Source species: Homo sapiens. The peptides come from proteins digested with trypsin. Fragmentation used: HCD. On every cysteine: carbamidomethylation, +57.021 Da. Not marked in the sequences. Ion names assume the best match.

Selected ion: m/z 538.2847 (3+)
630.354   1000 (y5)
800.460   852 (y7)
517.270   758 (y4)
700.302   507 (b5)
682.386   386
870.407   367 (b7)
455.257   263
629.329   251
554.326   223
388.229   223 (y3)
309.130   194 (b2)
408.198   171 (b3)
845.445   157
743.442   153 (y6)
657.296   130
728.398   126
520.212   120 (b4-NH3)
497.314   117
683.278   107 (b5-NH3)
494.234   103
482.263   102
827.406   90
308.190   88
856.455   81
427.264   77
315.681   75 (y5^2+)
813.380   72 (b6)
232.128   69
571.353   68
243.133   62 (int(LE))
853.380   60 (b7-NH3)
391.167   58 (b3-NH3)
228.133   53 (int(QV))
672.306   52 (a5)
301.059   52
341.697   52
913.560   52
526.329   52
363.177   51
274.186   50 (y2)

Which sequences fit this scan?
[+43.0058]-HQVEYLGLLENVR
Confidence in the match: 0.99

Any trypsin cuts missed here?
No site was missed.